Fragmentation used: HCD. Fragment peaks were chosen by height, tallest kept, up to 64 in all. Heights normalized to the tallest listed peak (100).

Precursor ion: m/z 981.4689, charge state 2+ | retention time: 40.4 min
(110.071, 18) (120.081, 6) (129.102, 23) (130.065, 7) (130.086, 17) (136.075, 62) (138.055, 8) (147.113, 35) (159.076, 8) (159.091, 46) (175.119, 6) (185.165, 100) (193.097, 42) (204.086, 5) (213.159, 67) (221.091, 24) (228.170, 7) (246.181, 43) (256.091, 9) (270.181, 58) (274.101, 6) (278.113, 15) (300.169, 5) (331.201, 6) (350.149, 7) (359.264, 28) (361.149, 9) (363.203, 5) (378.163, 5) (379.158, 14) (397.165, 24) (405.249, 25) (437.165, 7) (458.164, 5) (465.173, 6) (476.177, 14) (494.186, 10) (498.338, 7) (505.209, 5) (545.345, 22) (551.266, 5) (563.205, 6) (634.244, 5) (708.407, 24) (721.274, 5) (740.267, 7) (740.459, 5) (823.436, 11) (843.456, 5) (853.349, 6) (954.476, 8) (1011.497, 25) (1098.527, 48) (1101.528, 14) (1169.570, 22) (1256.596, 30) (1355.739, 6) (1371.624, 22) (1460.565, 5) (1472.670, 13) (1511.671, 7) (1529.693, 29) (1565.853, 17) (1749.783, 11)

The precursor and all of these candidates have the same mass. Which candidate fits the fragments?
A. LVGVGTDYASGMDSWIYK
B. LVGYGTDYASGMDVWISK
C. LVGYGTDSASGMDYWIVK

Option C.

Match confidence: 0.99
Identified fragments: y1-H2O = 129.102 | y1-NH3 = 130.086 | imm(Y) = 136.075 | y1 = 147.113 | int GT = 159.076 | imm(W) = 159.091 | a2 = 185.165 | int GY-CO = 193.097 | b2 = 213.159 | int GY = 221.091 | y2-H2O = 228.170 | y2 = 246.181 | int GTD-H2O = 256.091 | b3 = 270.181 | int GTD = 274.101 | int GYG = 278.113 | int WI = 300.169 | int YW = 350.149 | y3 = 359.264 | int GYGT = 379.158 | int YGTD = 437.165 | int DYW = 465.173 | y4 = 545.345 | y5 = 708.407 | y6 = 823.436 | y7 = 954.476 | y8 = 1011.497 | y9 = 1098.527 | y10 = 1169.570 | y11 = 1256.596 | y12 = 1371.624 | y13 = 1472.670 | y14-H2O = 1511.671 | y14 = 1529.693 | y16 = 1749.783